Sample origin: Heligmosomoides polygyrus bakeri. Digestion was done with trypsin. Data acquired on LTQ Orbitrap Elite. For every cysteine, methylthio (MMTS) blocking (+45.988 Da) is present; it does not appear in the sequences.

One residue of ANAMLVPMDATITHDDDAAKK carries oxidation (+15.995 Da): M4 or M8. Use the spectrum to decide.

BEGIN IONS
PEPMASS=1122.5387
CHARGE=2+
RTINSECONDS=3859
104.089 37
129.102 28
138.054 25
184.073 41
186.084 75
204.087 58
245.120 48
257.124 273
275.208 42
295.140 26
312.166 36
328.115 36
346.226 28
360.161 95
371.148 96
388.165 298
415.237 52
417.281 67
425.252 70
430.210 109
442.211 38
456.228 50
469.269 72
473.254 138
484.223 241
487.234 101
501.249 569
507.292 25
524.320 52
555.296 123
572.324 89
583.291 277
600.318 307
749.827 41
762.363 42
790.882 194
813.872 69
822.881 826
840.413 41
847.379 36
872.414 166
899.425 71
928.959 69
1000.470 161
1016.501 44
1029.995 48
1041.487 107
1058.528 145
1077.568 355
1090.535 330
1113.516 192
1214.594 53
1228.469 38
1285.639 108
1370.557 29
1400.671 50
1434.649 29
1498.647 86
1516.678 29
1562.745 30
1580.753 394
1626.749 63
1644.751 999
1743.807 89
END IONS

The site of modification is M8; the peptide is ANAMLVPM(+15.99)DATITHDDDAAKK. The signal assigned to b5 at 501.249, y15++ at 822.881 and y15 at 1644.751 is compatible with M8 and not with M4.

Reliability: very high
Peak assignments: y1-H2O (129.102), b3 (257.124), y2 (275.208), b4 (388.165), int AMLV (415.237), y4 (417.281), int NAML (430.210), a5 (473.254), b5-NH3 (484.223), b5 (501.249), a6 (572.324), b6-NH3 (583.291), b6 (600.318), y7 (762.363), y15-CH4SO++ (790.882), y15-H2O++ (813.872), y15++ (822.881), y16-CH4SO++ (840.413), y16++ (872.414), y8 (899.425), y17++ (928.959), y9 (1000.470), y19++ (1029.995), precursor-CH4SO++ (1090.535), y11 (1214.594), y12 (1285.639), y13 (1400.671), y15-CH4SO (1580.753), y15-H2O (1626.749), y15 (1644.751)